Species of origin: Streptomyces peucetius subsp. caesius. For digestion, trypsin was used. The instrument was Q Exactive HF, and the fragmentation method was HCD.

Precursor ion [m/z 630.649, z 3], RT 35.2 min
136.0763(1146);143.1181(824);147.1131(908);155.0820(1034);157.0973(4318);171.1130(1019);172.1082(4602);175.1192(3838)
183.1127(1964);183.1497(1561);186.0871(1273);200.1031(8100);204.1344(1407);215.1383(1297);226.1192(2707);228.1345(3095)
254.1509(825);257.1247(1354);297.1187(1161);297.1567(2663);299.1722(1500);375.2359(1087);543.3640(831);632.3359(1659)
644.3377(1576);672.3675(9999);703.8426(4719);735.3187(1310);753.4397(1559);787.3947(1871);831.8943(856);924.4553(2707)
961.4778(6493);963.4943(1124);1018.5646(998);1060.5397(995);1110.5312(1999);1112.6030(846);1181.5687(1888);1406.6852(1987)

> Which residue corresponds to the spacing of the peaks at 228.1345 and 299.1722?
Delta = 71.0377; match: alanine (A) (residue mass 71.0371).

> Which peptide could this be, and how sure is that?
VGAAGQPQAWHDPAELSR (99%)

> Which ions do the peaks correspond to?
y1 +R 175.1192, y3 +LS 375.2359, y6 +PAE 672.3675, y7 +D 787.3947, y8 +H 924.4553, y9 +W 1110.5312, y10 +A 1181.5687, y12 +PQ 1406.6852, y12++ 703.8426, y15++ +AGQ 831.8943, b2 +VG 157.0973, b3 +A 228.1345, b4 +A 299.1722, QA-CO internal 172.1082, GQ internal 186.0871, QA internal 200.1031, QP internal 226.1192, AGQ internal 257.1247, PQA internal 297.1567, PQAWHD internal 735.3187

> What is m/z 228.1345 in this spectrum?
Peak m/z 228.1345 -> b3: the first 3 residues (VGA), charge 1+.